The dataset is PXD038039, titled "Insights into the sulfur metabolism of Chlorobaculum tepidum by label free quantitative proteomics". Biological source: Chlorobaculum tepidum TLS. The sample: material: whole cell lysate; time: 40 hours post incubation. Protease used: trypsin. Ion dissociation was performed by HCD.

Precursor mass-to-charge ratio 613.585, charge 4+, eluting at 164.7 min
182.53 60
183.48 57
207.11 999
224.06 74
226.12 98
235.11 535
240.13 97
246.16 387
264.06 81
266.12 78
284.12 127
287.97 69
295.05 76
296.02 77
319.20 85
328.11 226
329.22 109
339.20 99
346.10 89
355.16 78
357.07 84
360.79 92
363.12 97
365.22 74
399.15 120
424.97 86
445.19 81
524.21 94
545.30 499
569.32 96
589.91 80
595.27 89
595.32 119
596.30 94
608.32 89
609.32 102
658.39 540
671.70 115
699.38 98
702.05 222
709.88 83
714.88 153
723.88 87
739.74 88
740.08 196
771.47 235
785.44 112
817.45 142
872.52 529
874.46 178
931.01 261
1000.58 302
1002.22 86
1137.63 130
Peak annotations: {"y(2)": 246.16, "y(5)": 545.30, "y(6)": 658.39, "y(7)": 771.47, "y(8)": 872.52, "y(9)": 1000.58, "y(10)": 1137.63, "y(10)++": 569.32, "y(12)++": 699.38, "y(14)++": 817.45, "y(15)++": 874.46, "y(16)++": 931.01, "y(19)+++": 702.05, "y(20)+++": 739.74, "b(2)": 235.11, "y(14)-CH4SO++": 785.44, "a(2)": 207.11, "parent-NH3++++": 609.32, "int HQ": 266.12, "y(20)+++ isotope": 740.08}
Candidate peptides:
- YALGSVLNHVM[Oxidation]LHQTIIGLEAR 99%
Modified residues: oxidation on M11
Molecular formula: C109H179N31O31S
Theoretical neutral mass: 2450.3104 Da
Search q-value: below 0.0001
Protein: Tryptophan synthase beta chain (trpB-2, Q8KFX8)
Location: 226-247
Organism: Chlorobaculum tepidum
Observed mass: 2450.311 Da